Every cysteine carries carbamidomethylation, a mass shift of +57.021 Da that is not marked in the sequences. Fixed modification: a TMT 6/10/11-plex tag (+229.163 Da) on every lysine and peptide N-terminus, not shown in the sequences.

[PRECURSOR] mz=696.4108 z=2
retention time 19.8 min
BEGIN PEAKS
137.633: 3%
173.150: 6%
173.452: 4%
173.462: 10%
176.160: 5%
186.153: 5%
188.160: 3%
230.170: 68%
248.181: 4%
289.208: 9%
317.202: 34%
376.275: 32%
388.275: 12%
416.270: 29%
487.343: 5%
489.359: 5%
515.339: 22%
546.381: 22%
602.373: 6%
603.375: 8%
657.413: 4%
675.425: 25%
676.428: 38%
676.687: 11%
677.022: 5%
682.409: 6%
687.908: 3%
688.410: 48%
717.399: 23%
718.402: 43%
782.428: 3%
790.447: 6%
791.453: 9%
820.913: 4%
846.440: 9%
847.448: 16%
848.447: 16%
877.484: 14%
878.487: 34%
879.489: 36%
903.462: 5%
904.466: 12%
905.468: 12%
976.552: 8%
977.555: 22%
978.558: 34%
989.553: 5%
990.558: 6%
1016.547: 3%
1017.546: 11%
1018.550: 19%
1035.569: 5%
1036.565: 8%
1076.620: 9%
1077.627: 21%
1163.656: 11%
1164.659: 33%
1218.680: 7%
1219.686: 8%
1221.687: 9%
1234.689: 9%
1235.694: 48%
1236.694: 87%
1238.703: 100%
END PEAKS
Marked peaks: 230.170 tag ion; 289.208 a(1); 317.202 b(1); 376.275 y(1); 388.275 a(2); 416.270 b(2); 487.343 a(3); 489.359 y(2); 515.339 b(3); 546.381 y(3); 602.373 b(4); 657.413 y(4)-H2O; 675.425 y(4); 717.399 b(5); 790.447 y(5); 846.440 b(6); 877.484 y(6); 903.462 b(7); 976.552 y(7); 1016.547 b(8)
Match: SVVSDEGLK
Chance of being right: 99%
PTMs: only the fixed ones
Elemental formula: C55[13C]8H108N12[15N]2O20
Calculated mass: 1390.8073 Da
Bond coverage: 8 of 8
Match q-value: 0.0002
Taxon: Homo sapiens
Precursor neutral mass: 1390.807 Da

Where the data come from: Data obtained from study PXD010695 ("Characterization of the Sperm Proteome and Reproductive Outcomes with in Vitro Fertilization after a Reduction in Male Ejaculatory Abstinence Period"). Sample species: Homo sapiens. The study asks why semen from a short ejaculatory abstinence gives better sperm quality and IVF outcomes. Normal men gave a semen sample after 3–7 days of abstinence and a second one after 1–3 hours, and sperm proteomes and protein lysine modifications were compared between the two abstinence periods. Experimental condition: material: sperm from semen; clinical group: normal. The digesting enzyme was trypsin. Instrument: Orbitrap Fusion (fragmentation by HCD).